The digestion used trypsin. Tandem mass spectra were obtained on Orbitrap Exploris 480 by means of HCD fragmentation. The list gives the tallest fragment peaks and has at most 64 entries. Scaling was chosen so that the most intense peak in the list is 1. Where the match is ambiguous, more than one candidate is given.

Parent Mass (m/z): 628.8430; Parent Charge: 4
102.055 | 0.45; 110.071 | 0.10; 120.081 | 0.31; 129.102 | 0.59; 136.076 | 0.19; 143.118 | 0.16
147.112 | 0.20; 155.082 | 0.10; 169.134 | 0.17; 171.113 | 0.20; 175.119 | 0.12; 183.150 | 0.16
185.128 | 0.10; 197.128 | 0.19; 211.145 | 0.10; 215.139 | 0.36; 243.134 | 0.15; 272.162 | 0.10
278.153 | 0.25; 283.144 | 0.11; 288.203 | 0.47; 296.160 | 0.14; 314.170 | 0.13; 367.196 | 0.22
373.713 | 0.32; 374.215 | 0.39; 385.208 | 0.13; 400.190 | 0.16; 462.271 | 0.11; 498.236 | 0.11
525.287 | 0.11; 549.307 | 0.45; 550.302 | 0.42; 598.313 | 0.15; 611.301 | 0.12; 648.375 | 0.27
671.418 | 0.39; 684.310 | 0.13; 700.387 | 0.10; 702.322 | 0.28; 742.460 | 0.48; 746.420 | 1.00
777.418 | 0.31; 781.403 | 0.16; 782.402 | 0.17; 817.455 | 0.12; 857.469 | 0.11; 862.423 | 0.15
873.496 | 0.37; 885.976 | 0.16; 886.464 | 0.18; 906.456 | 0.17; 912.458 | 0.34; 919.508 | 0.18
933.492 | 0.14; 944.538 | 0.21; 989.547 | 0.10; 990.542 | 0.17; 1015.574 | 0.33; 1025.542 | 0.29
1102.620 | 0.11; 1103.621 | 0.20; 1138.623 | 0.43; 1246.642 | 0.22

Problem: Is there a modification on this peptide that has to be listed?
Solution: No, nothing to report.

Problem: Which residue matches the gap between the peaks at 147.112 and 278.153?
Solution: The distance between the peaks is 131.041, which fits the residue mass of methionine (M), 131.040.

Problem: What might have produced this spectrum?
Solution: GLYHGSSPLLLKPGSVEEVSAIMK (very strong, 99%)

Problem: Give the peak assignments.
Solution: 102.06 is imm. E | 110.07 is imm. H | 129.10 is y1-H2O | 136.08 is imm. Y | 143.12 is a2 | 147.11 is y1 | 171.11 is b2 | 272.16 is internal-SAI | 278.15 is y2 | 374.22 is y3-NH3 | 400.19 is b8 2+ | 462.27 is y4 | 549.31 is y5 | 648.38 is y6 | 684.31 is b7-H2O | 702.32 is b7 | 777.42 is y7 | 906.46 is y8 | 912.46 is b9 | 1025.54 is b10 | 1138.62 is b11 | 1246.64 is y12
Likely also present: EIAAMAGAILAAR, 2+, precursor 629.35. Ions: 175.12 is y1 | 243.13 is b2 | 314.17 is b3 | 385.21 is b4 | 671.42 is y7 | 742.46 is y8 | 873.50 is y9 | 944.54 is y10 | 1015.57 is y11